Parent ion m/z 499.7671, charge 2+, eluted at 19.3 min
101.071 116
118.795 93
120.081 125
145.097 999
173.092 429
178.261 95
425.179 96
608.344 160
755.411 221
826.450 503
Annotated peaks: 608.34 (y5) | 755.41 (y6 +F) | 826.45 (y7 +A) | 173.09 (b2 +TA) | 145.10 (a2) | 425.18 (FNY internal) | 120.08 (imm. F)
Suggested sequence: TAAFNYAIK - high
Chemical formula: C47H71N11O13
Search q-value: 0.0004
Taxon: Eubacterium maltosivorans
Order not fixed by the main ion series: T1-A2, N5-K9

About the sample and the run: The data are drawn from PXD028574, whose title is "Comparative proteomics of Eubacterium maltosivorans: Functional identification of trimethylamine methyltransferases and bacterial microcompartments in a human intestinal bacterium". Sample: Eubacterium maltosivorans. The sample: material: cells; medium: basal medium with 2.5 g/L peptone and 2.5 g/L yeast extract; treatment: betaine; dose: 20 mM; time: late exponential phase. Proteins were cut into peptides with trypsin. Spectra from Orbitrap Exploris 480, fragmentation method HCD.